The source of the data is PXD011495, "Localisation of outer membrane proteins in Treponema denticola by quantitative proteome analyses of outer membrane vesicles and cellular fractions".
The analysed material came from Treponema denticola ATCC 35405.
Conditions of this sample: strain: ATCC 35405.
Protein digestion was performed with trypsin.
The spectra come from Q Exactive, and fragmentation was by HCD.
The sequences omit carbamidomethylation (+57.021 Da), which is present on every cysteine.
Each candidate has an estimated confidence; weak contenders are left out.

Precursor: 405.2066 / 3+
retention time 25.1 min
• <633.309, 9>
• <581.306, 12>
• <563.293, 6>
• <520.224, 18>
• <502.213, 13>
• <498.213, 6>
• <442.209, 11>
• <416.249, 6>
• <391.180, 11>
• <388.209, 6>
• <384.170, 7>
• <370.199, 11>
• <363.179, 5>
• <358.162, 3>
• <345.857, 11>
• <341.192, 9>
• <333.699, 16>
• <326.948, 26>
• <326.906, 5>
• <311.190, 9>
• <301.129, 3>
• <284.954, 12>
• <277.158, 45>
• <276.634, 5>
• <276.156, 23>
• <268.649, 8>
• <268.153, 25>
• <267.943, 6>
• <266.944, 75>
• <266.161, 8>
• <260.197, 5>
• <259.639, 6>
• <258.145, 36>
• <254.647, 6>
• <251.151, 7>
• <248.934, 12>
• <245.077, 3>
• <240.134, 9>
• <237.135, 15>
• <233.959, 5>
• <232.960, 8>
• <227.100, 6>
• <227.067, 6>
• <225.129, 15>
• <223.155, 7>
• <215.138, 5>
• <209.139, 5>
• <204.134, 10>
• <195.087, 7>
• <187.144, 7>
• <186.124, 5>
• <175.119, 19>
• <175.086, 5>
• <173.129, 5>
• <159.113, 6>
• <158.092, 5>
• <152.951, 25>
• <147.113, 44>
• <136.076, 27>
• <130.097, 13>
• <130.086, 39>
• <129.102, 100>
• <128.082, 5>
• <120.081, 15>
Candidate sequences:
#1 HKDSLIEDEK [99%]
PTMs: none; Chemical formula: C51H84N14O20; Monoisotopic mass: 1212.5986 Da; Share of listed intensity explained: 36%; Cleavages seen: 6 of 9; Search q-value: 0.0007; Source protein: 5'-nucleotidase family protein (TDE_2257, Q73KG1); Residues whose order the peaks leave open: H1-K2, D3-L5
Annotation: 147.113 [y1 +K], 276.156 [y2 +E], 391.180 [y3 +D], 520.224 [y4 +E], 633.309 [y5 +I], 266.161 [b2 +HK], 581.306 [b5 +DSL], 129.102 [y1-H2O], 130.086 [y1-NH3], 258.145 [y2-H2O], 502.213 [y4-H2O], 363.179 [b3-H2O], 563.293 [b5-H2O], 358.162 [internal IED]